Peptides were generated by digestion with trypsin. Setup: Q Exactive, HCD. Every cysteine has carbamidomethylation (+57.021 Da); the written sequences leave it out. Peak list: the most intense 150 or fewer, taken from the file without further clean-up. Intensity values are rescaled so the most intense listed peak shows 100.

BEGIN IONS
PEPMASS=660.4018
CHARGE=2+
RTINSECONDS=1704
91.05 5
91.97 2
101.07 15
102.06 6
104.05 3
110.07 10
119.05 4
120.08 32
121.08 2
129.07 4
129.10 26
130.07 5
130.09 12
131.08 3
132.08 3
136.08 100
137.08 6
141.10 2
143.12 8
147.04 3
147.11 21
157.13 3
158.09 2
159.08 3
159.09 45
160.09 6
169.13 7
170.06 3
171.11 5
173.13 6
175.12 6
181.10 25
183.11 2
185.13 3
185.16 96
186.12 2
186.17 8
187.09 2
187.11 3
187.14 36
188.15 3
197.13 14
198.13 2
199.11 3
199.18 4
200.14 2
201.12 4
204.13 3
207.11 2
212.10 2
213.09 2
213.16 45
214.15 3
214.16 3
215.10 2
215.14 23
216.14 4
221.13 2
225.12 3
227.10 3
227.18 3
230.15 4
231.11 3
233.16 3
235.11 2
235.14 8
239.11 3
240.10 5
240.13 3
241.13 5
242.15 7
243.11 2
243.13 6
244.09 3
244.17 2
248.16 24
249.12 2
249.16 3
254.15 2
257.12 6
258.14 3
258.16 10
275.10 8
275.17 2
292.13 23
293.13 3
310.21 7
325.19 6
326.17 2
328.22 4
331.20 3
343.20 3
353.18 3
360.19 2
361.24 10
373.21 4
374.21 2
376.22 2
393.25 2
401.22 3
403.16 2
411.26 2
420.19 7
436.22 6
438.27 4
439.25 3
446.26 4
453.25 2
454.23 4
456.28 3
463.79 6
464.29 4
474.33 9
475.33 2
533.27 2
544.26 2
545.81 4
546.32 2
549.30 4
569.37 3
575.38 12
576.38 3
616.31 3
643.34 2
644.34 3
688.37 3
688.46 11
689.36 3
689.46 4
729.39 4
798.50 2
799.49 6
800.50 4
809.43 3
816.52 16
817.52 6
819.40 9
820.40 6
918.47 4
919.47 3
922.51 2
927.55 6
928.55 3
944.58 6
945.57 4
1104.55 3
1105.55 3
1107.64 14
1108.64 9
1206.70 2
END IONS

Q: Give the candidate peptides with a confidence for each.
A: IVYQQLTLITK (high)

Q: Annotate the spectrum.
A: imm. Y at 136.08 | a2+ at 185.16 | b2+ at 213.16 | y1-H2O+ at 129.10 | y2+ at 248.16 | internal YQ at 292.13 | y1+ at 147.11 | y7+ at 816.52 | imm. Q at 101.07 | y9+ at 1107.64 | y5+ at 575.38 | y1-NH3+ at 130.09 | y6+ at 688.46 | y3+ at 361.24 | y9+ 13C at 1108.64 | y4+ at 474.33 | a2+ 13C at 186.17 | internal YQQ at 420.19 | internal QL at 242.15 | internal LTL-H2O at 310.21 | y8-H2O++ at 463.79 | y8-NH3+ at 927.55 | y7+ 13C at 817.52 | y8+ at 944.58 | internal QQ at 257.12 | y7-NH3+ at 799.49 | internal QLT-H2O at 325.19 | imm. Y 13C at 137.08 | y6+ 13C at 689.46 | y8-H2O++ 13C at 464.29 | y9-NH3++ at 545.81 | internal LTL at 328.22 | internal LI-CO at 199.18 | y7-NH3+ 13C at 800.50 | y2-H2O+ at 230.15 | internal YQ 13C at 293.13 | y2+ 13C at 249.16 | y8-NH3+ 13C at 928.55 | internal QLTL at 456.28 | internal LI at 227.18 | y5+ 13C at 576.38 | internal QL-CO at 214.15 | b2+ 13C at 214.16 | internal QLT at 343.20 | y9-NH3++ 13C at 546.32 | internal YQQL at 533.27 | y7-H2O+ at 798.50 | y10+ at 1206.70 | b3+ at 376.22 | y4+ 13C at 475.33
Probable co-eluting peptide: TLWVMNQGLEK [z=2] - b2+ at 215.14 | b3+ at 401.22 | y4+ at 446.26 | y6+ at 688.37 | y7+ at 819.40 | y8+ at 918.47 | y9+ at 1104.55